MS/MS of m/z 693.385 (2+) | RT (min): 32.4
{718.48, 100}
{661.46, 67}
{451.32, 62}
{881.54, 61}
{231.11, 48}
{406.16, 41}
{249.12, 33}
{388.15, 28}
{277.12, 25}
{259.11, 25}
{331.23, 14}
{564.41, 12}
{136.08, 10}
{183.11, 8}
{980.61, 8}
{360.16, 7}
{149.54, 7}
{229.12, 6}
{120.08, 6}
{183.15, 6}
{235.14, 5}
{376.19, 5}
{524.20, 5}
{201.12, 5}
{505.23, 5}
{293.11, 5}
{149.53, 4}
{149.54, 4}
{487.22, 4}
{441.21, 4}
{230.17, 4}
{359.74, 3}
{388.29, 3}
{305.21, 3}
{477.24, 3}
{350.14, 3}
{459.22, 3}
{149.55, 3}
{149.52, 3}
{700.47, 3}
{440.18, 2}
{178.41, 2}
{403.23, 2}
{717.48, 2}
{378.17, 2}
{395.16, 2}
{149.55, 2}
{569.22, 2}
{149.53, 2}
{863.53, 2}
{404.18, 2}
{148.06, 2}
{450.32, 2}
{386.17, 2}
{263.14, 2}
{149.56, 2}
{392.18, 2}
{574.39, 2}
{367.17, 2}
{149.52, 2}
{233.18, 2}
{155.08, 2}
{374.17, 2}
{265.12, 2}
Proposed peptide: EFEVYGPIK[TMTpro]
Assignment confidence: confident, 99%
Modified residues: a TMTpro tag on K9
Molecular formula: C60[13C]7H101N11[15N]2O18
Intensity explained: 76%
Cleavages seen: 7 of 8
Source protein: U1 small nuclear ribonucleoprotein 70 kDa (SNRNP70, P08621)
Neutral mass: 1384.755 Da
Order not shown by the fragments: E1-F2
Peak annotations:
Imm-F 120.08
Imm-Y 136.08
int GP 155.08
int EV-CO 201.12
int EV 229.12
int VY-CO 235.14
a2+ 249.12
b2-H2O+ 259.11
int VY 263.14
b2+ 277.12
intact tag 305.21
y4++ 359.74
int EVY-H2O 374.17
int FEV 376.19
a3+ 378.17
b3-H2O+ 388.15
int EVY 392.18
b3+ 406.16
y1+ 451.32
a4+ 477.24
b4-H2O+ 487.22
b4+ 505.23
y2+ 564.41
y3+ 661.46
y4-H2O+ 700.47
y4+ 718.48
y5+ 881.54
y6+ 980.61

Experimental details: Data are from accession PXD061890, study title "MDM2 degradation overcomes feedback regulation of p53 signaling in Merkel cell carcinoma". The material is from Homo sapiens. Proteins were subjected to digestion with trypsin. Setup: Orbitrap Fusion Lumos, HCD.